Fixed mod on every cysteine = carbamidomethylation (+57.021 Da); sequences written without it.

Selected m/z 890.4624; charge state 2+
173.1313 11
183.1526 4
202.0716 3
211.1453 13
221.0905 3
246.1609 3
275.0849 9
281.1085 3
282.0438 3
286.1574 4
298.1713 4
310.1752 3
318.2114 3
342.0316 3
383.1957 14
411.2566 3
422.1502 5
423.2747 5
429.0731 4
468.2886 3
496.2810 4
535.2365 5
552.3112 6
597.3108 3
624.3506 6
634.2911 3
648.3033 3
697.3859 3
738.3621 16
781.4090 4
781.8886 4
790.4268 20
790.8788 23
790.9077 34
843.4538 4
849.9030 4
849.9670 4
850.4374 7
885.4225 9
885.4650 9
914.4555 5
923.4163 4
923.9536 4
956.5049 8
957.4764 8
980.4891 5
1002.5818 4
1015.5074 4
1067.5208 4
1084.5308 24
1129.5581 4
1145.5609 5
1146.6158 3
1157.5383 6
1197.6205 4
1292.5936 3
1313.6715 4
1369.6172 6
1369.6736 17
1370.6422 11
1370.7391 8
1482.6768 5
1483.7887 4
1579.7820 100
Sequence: SIPIGDIQAFGEELYK (confidence 99%)
Mods: none
Chemical formula: C82H126N18O26
Matched intensity: 45%
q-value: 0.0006
From protein: Peptidase M60 domain-containing protein (X801_01847, A0A1S8X6G5)
Position in protein: 154-169
Neutral mass: 1778.910 Da
Order not fixed by the main ion series: S1-I2, Q8-A9, G11-E12, E13-L14, Y15-K16
Ion assignments: 310.1752 -> y2, 552.3112 -> y4, 738.3621 -> y6, 885.4225 -> y7, 1084.5308 -> y9, 1197.6205 -> y10, 1369.6736 -> y12, 1579.7820 -> y14, 298.1713 -> b3, 411.2566 -> b4, 468.2886 -> b5, 1067.5208 -> y9-17, 648.3033 -> y11-17^2, 781.4090 -> y14-18^2, 781.8886 -> y14-17^2, 173.1313 -> a2, 211.1453 -> int. IP, 535.2365 -> int. EELY

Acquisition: Biological source: Opisthorchis viverrini. Conditions of this sample: material: extracellular vesicles pelleting at 15,000 g (microvesicles); extract: EV cargo (luminal) proteins. The peptides come from proteins digested with trypsin. The measurements were made on TripleTOF 6600.